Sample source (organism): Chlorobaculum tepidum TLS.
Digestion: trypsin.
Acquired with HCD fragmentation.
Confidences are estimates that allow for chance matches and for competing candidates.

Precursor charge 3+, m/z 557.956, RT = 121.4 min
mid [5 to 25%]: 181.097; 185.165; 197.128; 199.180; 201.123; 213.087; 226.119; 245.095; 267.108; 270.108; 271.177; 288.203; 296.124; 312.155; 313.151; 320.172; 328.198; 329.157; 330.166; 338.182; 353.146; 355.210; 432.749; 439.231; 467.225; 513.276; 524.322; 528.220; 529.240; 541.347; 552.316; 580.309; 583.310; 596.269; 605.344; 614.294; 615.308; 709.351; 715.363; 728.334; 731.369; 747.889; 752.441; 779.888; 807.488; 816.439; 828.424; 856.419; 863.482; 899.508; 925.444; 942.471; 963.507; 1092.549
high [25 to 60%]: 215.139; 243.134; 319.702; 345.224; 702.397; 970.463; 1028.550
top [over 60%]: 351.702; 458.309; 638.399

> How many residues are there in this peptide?
14 residues.

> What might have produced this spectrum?
IESLHEFNPM[Oxidation]LGLR, probability 99%

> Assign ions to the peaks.
288.203 -> y2; 345.224 -> y3; 458.309 -> y4; 605.344 -> y5; 702.397 -> y6; 351.702 -> y6++; 816.439 -> y7; 963.507 -> y8; 1092.549 -> y9; 615.308 -> y10++; 715.363 -> y12++; 779.888 -> y13++; 243.134 -> b2; 330.166 -> b3; 580.309 -> b5; 709.351 -> b6; 856.419 -> b7; 970.463 -> b8; 271.177 -> y2-NH3; 328.198 -> y3-NH3; 541.347 -> y5-CH4SO; 638.399 -> y6-CH4SO; 319.702 -> y6-CH4SO++; 752.441 -> y7-CH4SO; 899.508 -> y8-CH4SO; 1028.550 -> y9-CH4SO; 583.310 -> y10-CH4SO++; 747.889 -> y13-CH4SO++; 312.155 -> b3-H2O; 215.139 -> a2; 552.316 -> a5; 828.424 -> a7; 942.471 -> a8; 201.123 -> int. SL; 245.095 -> int. PM[Oxidation]; 267.108 -> int. HE; 320.172 -> int. SLH-H2O; 338.182 -> int. SLH; 467.225 -> int. ESLH; 528.220 -> int. HEFN